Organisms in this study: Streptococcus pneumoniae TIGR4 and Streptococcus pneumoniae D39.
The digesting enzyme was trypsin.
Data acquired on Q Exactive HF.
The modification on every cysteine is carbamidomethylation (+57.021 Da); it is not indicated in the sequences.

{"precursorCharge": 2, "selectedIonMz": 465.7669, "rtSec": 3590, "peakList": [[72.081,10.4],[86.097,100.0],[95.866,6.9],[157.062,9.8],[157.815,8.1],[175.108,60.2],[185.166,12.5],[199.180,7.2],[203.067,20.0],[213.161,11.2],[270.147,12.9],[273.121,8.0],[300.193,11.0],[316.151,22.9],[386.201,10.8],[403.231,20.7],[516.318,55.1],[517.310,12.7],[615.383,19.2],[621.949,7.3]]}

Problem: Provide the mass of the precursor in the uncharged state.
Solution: Computed: 929.519 Da. Method: (m/z − 1.00728) × 2.

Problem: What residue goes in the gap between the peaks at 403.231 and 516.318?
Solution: The step is 113.087; leucine or isoleucine (L/I) has residue mass 113.084 and matches it.

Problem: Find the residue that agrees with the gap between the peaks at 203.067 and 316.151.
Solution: Taking the difference yields 113.084, in agreement with leucine or isoleucine (L/I), residue mass 113.084.

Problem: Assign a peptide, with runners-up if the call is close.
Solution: SDLVILDR (confidence 99%)

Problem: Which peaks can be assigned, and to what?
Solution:
403.231,y3
516.318,y4
615.383,y5
203.067,b2
316.151,b3
273.121,y2-NH3
386.201,y3-NH3
185.166,LV-CO internal
213.161,LV internal
72.081,immonium V
86.097,immonium L/I

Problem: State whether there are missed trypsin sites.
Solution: It has none.

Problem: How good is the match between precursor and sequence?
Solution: The theoretical m/z is 465.7664, which gives an error of +1.1 ppm.

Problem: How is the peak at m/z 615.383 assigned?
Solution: m/z 615.383 is assigned as y5, that is, the last 5 residues (VILDR), charge 1+.